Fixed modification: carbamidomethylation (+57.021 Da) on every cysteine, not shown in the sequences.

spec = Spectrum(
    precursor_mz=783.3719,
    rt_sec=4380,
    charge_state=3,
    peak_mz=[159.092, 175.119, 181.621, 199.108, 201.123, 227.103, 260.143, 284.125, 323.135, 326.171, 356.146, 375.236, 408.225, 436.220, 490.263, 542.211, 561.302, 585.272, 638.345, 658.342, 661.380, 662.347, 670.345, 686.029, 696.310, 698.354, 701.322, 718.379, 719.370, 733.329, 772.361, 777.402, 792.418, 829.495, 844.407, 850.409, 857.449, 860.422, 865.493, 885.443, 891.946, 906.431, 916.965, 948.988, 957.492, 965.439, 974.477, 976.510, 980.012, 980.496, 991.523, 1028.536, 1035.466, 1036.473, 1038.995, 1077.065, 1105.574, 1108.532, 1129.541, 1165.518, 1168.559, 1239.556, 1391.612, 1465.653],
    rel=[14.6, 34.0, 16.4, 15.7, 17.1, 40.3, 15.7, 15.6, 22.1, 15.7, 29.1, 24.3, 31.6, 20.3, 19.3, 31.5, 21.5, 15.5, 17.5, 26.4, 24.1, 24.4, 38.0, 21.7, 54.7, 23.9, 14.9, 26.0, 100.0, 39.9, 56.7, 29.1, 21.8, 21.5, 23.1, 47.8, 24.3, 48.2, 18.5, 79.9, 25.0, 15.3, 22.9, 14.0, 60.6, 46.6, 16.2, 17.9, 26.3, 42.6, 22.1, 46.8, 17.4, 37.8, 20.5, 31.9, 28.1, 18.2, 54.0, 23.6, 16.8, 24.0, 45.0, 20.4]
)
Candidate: MKPDIVCIPEEADMGTADSLR (secure, 99%)
PTMs: only the fixed ones
Monoisotopic mass: 2347.0858 Da
Mass error: +3.4 ppm
Share of listed intensity explained: 37%
Bond coverage: 13 of 20
Observed mass: 2347.094 Da
Ions assigned:
- y1, 175.119
- b2, 260.143
- PDI internal, 326.171
- PEE internal, 356.146
- y3, 375.236
- y4, 490.263
- PEEAD internal, 542.211
- y5, 561.302
- PDIVC internal, 585.272
- y6, 662.347
- y13++, 696.310
- PDIVCI internal, 698.354
- y7, 719.370
- b7, 844.407
- y8, 850.409
- b8, 957.492
- y9, 965.439
- y10, 1036.473
- y11, 1165.518
- y13, 1391.612

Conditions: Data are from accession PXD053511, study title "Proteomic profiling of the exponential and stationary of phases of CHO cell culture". Organism: Cricetulus griseus. Recorded for this sample: strain: CHO-K1GS (non-antibody producing); material: cell pellet; medium: CD FortiCHO with 4 mM L-glutamine; treatment: cycloheximide before harvest; dose: 100 µg/ml for 5 min; time: 96 h (exponential phase). The enzyme used for digestion was trypsin. Peptides were fragmented with HCD and the spectra were recorded on Orbitrap Eclipse.